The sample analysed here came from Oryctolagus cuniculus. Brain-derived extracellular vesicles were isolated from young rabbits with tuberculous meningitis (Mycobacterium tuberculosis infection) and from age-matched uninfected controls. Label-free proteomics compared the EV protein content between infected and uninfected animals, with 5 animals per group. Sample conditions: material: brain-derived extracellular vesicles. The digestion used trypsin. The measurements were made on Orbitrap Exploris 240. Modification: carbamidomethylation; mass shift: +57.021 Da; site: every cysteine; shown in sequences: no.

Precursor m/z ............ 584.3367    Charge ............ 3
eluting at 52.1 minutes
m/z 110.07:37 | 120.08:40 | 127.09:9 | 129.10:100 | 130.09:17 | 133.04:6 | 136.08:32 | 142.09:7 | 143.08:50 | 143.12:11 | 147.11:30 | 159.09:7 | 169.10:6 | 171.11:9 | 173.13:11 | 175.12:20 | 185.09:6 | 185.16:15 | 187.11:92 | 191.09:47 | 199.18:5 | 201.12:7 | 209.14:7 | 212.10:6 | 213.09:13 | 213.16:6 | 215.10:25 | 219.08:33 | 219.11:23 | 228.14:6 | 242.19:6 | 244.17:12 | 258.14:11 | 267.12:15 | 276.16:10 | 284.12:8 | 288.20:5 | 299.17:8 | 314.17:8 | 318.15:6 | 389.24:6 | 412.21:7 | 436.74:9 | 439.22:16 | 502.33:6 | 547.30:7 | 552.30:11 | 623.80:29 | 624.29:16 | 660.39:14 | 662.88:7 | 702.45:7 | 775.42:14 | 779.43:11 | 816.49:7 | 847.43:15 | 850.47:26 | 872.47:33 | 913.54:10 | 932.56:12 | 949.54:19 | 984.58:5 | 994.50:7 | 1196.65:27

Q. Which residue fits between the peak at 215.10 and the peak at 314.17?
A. The separation is 99.07, consistent with valine (V) at residue mass 99.07.

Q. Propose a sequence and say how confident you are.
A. DVVIKPDAPNSLLLEK (almost certain)

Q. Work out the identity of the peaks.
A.
y1 147.11
y2 276.16
y3 389.24
y4 502.33
y6 702.45
y7 816.49
y8 913.54
y9 984.58
y11 1196.65
y12++ 662.88
b2 215.10
b3 314.17
y1-H2O 129.10
y1-NH3 130.09
y2-H2O 258.14
a2 187.11
internal PDA 284.12

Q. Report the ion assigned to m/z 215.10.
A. That peak, m/z 215.10, is b2: the first 2 residues (DV), charge 1+.

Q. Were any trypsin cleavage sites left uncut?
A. The peptide contains none.

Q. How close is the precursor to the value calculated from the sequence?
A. Against the calculated m/z of 584.3365, the error is +0.4 ppm.

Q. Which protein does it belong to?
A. Geranylgeranyl transferase type-2 subunit beta (RABGGTB, A0A5F9C4F9), residues 7 to 22.